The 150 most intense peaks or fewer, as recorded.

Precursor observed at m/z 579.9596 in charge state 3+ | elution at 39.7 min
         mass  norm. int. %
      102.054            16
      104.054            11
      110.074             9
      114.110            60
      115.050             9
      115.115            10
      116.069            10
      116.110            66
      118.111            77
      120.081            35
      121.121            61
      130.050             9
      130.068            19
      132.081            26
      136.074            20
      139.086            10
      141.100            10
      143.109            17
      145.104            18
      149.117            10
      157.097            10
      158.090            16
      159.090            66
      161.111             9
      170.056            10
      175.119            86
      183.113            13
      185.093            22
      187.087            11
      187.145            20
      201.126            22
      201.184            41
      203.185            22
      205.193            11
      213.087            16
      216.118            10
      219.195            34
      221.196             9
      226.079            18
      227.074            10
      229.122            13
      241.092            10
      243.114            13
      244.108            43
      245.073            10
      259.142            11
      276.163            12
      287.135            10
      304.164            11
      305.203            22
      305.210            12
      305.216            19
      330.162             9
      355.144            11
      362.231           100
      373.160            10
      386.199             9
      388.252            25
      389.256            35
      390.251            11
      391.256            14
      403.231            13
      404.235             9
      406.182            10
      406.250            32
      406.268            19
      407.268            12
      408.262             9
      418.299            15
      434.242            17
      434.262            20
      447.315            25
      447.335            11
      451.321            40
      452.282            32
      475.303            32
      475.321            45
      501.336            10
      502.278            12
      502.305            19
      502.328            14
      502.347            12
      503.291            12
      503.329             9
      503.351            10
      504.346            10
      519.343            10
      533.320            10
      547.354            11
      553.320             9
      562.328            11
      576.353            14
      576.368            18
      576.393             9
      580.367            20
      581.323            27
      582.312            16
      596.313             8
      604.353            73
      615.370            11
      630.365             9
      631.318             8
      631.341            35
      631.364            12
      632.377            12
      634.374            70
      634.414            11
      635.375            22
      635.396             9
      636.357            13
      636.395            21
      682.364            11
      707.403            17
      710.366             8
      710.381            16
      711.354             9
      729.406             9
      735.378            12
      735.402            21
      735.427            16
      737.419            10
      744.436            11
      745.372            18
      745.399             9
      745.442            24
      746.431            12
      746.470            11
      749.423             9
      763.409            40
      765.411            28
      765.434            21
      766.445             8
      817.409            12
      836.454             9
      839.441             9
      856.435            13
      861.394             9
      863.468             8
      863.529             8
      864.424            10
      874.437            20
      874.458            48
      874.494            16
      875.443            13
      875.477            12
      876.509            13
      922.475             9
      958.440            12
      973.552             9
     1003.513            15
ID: [iTRAQ8plex]-GLEMEGWEVVER (prob. 99%)
Error: -8.1 ppm | Explained intensity: 33% | Bond coverage: 11 of 11 | Source protein: J domain-containing protein (DNAJC11, A0ABI8A345) | Protein positions: 85-96 | Precursor neutral mass: 1736.857 Da | Residues the ladder does not order: none
Peaks accounted for: b1 at 362.231 | y1 at 175.119 | tag reporter at 118.111 | b3 at 604.353 | tag reporter at 116.110 | imm W at 159.090 | tag reporter at 121.121 | tag reporter at 114.110 | b2 at 475.321 | y5 at 631.341 | a2 at 447.315 | b4 at 735.402 | y7 at 874.437 | y4 at 502.305 | a3 at 576.368 | a4 at 707.403 | imm E at 102.054 | y1-NH3 at 158.090 | y3 at 403.231 | y7-H2O at 856.435 | y7 iso1 at 875.443 | y6 at 817.409 | intact tag at 305.210 | y2 at 304.164 | imm M at 104.054 | tag reporter at 115.115 | y2-NH3 at 287.135 | y3-NH3 at 386.199

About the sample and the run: Sampled organism(s): Felis catus. Conditions of this sample: time: 7 days post-infection. Protein cleavage by trypsin. MS instrument: TripleTOF 5600.